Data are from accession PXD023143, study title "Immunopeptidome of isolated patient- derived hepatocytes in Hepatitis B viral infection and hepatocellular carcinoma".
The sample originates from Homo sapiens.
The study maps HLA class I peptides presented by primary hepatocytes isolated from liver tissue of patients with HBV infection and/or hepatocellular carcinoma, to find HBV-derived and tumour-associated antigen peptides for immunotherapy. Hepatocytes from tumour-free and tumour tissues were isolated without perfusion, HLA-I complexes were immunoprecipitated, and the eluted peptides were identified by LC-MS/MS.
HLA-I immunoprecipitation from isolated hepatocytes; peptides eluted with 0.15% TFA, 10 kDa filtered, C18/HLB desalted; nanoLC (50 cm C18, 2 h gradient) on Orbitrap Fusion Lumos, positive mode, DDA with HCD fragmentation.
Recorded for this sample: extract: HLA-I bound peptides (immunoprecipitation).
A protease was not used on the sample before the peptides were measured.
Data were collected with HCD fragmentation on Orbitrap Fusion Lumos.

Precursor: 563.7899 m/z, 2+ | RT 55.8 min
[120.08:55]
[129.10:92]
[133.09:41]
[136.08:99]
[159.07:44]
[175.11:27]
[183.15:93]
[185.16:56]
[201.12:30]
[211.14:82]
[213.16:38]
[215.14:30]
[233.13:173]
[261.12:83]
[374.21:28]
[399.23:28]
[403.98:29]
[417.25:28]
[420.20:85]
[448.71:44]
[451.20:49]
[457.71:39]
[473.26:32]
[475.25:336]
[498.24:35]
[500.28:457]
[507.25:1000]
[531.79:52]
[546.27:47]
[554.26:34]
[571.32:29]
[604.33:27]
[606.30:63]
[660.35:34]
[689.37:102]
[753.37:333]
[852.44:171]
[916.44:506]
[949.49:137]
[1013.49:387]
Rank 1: IPYFRQM[Oxidation]GV, 99%
PTMs: oxidation on M7
Molecular formula: C52H79N13O13S
Theoretical neutral mass: 1125.5641 Da
Share of listed intensity explained: 74%
Bond coverage: 5 of 8
Species: Homo sapiens
Order not fixed by the main ion series: R5-M7, G8-V9
Annotated peaks:
- y2, 175.11
- y5, 606.30
- y6, 753.37
- y7, 916.44
- y8, 1013.49
- y8(2+), 507.25
- b2, 211.14
- b3, 374.21
- y6-64, 689.37
- y7-64, 852.44
- y8-64, 949.49
- y8-64(2+), 475.25
- b5-17, 660.35
- a2, 183.15
- prec-64(2+), 531.79
- internal PY-28, 233.13
- internal PY, 261.12
- F immonium, 120.08
- Y immonium, 136.08